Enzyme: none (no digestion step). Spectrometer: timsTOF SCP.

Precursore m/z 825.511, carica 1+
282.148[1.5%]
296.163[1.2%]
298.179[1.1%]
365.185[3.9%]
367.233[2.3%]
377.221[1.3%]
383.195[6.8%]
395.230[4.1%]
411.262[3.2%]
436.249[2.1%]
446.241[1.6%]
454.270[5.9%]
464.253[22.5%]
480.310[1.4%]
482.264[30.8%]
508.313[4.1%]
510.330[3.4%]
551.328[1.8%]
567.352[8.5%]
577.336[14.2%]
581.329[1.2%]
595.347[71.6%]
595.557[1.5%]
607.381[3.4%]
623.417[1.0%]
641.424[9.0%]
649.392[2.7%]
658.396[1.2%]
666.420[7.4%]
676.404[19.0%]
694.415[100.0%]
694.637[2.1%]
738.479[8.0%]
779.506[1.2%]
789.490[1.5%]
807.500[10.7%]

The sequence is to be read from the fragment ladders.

Precursor m/z = 825.511, charge = 1+, neutral mass = 824.504 Da.

b series from the N-terminal end, starting value H+ (1.007):
b 282.148: +281.141 = residues not identified by this step
b 383.195: +101.047 = T
b 482.264: +99.069 = V
b 595.347: +113.083 = L/I
b 694.415: +99.068 = V
Difference between MH+ less water and the last b ion: 113.09 = L/I

These steps get as far as [gap 281.141]TVLVL, leaving the gaps open. Read L as L or I.

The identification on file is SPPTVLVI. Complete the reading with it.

281.141 Da is SPP, whose residues add up to 281.138.
Whole peptide: calculated 824.501 Da, measured 824.504.

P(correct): 0.98
Peak assignments: b3 = 282.148, internal PPT = 296.163, internal PTV = 298.179, b4-H2O = 365.185, b4 = 383.195, internal PPTV = 395.230, internal PTVL = 411.262, a5 = 454.270, b5-H2O = 464.253, b5 = 482.264, internal PPTVL = 508.313, internal PTVLV = 510.330, a6 = 567.352, b6-H2O = 577.336, b6 = 595.347, internal PPTVLV = 607.381, y6-H2O = 623.417, y6 = 641.424, a7 = 666.420, b7-H2O = 676.404, b7 = 694.415, y7 = 738.479, p-H2O = 807.500